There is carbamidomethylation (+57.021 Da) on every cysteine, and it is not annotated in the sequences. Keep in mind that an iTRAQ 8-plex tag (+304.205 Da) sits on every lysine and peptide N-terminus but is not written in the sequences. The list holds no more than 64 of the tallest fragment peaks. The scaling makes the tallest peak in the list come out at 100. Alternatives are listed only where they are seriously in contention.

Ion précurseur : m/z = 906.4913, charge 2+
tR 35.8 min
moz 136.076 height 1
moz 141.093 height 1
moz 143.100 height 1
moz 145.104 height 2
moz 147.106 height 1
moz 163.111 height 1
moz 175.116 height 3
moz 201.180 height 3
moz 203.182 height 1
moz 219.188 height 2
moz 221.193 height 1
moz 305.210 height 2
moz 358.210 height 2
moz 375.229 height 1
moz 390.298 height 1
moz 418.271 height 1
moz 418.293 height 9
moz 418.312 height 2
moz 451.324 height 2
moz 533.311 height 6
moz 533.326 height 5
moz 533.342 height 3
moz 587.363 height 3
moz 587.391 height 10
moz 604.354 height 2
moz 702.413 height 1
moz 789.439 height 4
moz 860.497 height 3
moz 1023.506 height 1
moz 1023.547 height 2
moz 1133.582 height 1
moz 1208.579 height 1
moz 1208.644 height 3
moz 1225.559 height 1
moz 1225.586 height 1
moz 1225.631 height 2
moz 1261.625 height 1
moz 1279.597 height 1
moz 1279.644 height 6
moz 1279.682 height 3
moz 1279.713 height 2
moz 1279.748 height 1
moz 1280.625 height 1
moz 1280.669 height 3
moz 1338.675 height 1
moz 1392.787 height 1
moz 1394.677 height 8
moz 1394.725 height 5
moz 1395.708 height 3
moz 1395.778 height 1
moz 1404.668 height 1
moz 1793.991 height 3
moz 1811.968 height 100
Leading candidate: IDAGQYASDLVSLR (99%)
Calculated monoisotopic mass: 1810.9732 Da
Error: -2.8 ppm
Bonds covered: 11 of 13
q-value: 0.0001
Precursor neutral mass: 1810.968 Da
Peak annotations: 136.08 Imm-Y, 175.12 y1, 305.21 whole tag, 358.21 y3-NH3, 375.23 y3, 390.30 a1, 418.29 b1, 533.33 b2, 587.39 y5, 604.35 b3, 702.41 y6, 789.44 b5, 860.50 y8, 1023.55 b7, 1133.58 y10-H2O, 1208.58 b9-NH3, 1208.64 y11, 1225.59 b9, 1279.68 y12, 1338.68 b10, 1394.68 y13, 1811.97 prec

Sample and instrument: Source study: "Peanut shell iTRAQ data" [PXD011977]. Material from Arachis hypogaea was analysed. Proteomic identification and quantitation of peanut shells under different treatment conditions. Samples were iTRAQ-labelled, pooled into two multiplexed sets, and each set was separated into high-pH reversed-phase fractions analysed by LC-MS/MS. Conditions of this sample: run type: fraction series; material: shell; extract: high-pH reversed-phase peptide fraction; itraq channels: mixed treatment conditions. The proteins had been digested by trypsin. Mass spectrometer used: TripleTOF 5600.